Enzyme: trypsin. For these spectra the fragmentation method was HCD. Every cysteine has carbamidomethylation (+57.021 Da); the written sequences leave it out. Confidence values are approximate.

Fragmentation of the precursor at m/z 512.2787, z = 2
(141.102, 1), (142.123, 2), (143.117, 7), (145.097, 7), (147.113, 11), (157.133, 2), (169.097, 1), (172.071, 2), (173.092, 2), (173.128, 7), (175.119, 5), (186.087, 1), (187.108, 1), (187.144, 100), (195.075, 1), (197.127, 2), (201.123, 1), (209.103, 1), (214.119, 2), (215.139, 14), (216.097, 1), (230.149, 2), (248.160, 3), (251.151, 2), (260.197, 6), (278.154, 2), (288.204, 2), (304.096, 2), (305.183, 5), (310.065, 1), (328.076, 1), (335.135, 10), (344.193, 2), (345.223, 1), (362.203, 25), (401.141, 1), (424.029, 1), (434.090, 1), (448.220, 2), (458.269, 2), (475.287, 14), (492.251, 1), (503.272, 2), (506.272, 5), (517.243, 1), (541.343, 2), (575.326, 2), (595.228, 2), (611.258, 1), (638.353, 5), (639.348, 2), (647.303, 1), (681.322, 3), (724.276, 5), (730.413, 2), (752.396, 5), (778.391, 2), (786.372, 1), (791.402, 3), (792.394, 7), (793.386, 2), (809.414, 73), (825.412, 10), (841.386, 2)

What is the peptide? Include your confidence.
1. TLGNYLGGTK (99%)

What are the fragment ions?
y1 147.113
y2 248.160
y3 305.183
y4 362.203
y5 475.287
y6 638.353
y7 752.396
y8 809.414
b2 215.139
y2-H2O 230.149
y4-H2O 344.193
y8-H2O 791.402
y8-NH3 792.394
b2-H2O 197.127
a2 187.144
precursor-H2O++ 503.272
int(GN) 172.071
int(GGT) 216.097
int(GNY) 335.135
int(LGNY) 448.220

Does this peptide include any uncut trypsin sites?
Count: 0.

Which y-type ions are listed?
y1, y2, y3, y4, y5, y6, y7 and y8.

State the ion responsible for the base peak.
m/z 187.144 corresponds to a2, i.e. the first 2 residues (TL), charge 1+, minus CO.